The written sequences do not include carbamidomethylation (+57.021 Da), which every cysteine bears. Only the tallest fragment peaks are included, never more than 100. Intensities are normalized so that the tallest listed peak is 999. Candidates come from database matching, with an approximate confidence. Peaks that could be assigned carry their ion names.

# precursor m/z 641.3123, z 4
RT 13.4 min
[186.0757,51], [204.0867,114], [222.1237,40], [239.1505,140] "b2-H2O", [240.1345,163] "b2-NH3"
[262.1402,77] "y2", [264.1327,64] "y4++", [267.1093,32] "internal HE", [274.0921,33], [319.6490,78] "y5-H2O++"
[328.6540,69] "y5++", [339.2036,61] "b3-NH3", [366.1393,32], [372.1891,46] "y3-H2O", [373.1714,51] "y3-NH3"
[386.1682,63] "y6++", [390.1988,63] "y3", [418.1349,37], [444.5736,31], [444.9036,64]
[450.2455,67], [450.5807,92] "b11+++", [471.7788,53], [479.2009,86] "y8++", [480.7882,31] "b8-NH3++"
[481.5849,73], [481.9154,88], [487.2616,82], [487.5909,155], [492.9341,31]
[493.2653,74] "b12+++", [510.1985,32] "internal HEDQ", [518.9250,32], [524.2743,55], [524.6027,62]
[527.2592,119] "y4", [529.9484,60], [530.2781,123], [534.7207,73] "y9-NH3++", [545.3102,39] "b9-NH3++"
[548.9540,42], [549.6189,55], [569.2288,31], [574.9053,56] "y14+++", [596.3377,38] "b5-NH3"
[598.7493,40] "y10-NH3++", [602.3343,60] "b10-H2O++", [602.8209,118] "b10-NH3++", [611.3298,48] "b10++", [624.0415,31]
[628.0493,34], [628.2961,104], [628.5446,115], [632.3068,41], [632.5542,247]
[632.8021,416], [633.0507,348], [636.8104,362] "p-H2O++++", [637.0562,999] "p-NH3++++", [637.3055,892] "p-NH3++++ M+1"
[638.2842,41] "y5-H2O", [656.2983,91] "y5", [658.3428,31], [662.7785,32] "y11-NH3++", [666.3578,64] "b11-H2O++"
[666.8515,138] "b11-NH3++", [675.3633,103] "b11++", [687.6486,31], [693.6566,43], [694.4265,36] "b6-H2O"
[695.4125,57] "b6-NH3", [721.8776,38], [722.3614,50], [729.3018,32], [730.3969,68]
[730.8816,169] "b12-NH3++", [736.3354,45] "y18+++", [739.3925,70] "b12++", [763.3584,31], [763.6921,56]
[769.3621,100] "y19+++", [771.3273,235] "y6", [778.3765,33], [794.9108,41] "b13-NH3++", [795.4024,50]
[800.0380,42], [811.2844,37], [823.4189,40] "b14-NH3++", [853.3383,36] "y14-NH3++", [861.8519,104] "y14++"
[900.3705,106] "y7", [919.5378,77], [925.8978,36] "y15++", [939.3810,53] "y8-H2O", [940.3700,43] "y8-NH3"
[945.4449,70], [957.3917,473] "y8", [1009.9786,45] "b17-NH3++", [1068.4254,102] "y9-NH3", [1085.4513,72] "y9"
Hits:
- QKVEKVKHEDQQQGEDEHQDK - very strong
Formula: C105H168N34O41
Protein match: Beta-casein (CSN2, P05814)
Residues: 34-54
Measured neutral mass: 2561.220 Da
Residues whose order the peaks leave open: Q1-K2, E4-V6, H8-D10, D20-K21

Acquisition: Organism(s): Homo sapiens. Sample details: material: breast milk. The proteins were cleaved with trypsin. Fragmentation | HCD.